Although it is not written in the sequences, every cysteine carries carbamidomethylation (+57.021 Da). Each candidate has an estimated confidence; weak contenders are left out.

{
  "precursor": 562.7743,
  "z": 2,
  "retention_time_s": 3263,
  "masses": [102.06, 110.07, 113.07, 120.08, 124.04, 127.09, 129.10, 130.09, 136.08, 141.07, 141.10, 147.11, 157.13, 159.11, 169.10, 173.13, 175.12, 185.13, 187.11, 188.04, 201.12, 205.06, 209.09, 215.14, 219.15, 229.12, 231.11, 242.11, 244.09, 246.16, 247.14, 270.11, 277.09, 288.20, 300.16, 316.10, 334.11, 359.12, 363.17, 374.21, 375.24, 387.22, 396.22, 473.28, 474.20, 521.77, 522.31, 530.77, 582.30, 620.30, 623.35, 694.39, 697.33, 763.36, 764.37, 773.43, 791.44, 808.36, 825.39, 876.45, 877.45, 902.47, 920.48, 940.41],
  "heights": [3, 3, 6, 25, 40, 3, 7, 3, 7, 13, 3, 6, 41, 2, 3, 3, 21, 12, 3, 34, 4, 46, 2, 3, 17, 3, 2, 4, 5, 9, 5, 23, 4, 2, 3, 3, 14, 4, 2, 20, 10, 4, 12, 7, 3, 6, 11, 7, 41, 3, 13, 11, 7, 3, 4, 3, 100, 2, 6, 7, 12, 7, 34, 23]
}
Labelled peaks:
102.06: immonium E
120.08: immonium F
141.07: b2-CH4SO+
141.10: internal PA-CO
169.10: internal PA
173.13: internal SL-CO
175.12: y1+
201.12: internal SL
205.06: b2+
270.11: b3-CH4SO+
277.09: internal M[Oxidation]E
288.20: y2+
316.10: b3-H2O+
334.11: b3+
375.24: y3+
387.22: y7-H2O++
396.22: y7++
522.31: y4+
530.77: prec-CH4SO++
623.35: y5+
694.39: y6+
773.43: y7-H2O+
791.44: y7+
902.47: y8-H2O+
920.48: y8+
Sequence: GM[Oxidation]EPATFSLR
Confidence in the match: 99%
Modified residues: oxidation on M2
Molecular formula: C48H77N13O16S
Calculated monoisotopic mass: 1123.5332 Da
Error: +0.8 ppm
Bonds covered: 8 of 9
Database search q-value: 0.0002
Measured neutral mass: 1123.534 Da

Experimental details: Organism of origin: Marchantia polymorpha. Experimental condition: run type: fraction series; material: thallus with rhizoids; pooled conditions: Tak-1, Tak-2, Mpfer-1, Mpmri-1; extract: strong cation exchange fractionation; fraction: SCX fraction 6. Proteins were proteolysed with trypsin. MS2 spectra: HCD, acquired on Q Exactive Plus.